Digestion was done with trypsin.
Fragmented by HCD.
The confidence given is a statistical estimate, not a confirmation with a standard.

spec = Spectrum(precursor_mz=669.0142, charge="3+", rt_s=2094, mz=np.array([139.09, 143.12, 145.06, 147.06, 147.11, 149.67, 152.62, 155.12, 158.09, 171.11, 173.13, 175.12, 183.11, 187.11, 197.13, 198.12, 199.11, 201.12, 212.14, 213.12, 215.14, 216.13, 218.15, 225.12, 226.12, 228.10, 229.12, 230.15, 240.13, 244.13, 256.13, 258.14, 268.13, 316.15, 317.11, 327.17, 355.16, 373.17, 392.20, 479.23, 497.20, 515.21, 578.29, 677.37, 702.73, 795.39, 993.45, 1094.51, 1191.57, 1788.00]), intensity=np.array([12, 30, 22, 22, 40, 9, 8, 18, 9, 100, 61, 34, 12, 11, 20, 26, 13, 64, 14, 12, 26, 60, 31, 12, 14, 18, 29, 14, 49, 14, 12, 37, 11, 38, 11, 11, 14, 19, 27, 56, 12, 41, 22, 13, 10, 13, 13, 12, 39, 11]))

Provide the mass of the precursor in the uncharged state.
The expression (m/z − 1.00728) × 3 evaluates to 2004.021 Da.

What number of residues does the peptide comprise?
Peptide length = 19 residues.

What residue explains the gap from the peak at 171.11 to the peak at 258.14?
The distance between the peaks is 87.03, which fits the residue mass of serine (S), 87.03.

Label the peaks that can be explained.
147.11 y1 +K, 218.15 y2 +A, 392.20 y3 +C(+71.04), 479.23 y4 +S, 578.29 y5 +V, 677.37 y6 +V, 993.45 y9 +SND, 1094.51 y10 +T, 1191.57 y11 +P, 171.11 b2 +LG, 258.14 b3 +S, 201.12 y2-NH3, 240.13 b3-H2O, 143.12 a2, 230.15 a3, 145.06 int. GS, 187.11 int. VS, 198.12 int. SK-H2O, 199.11 int. PT, 216.13 int. SK, 229.12 int. LD, 316.15 int. SLD, 317.11 int. SND, 373.17 int. GSLD, 515.21 int. PTSND

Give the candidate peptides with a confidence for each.
LGSLDLSKPTSNDVVSC(+71.04)AK
Probability: 90%
Other possibilities: none close

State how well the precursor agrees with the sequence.
Calculated m/z: 669.0139; error: +0.5 ppm.

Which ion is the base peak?
m/z 171.11 represents b2, namely the first 2 residues (LG), charge 1+.

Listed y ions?
y1, y2, y3, y4, y5, y6, y9, y10 and y11.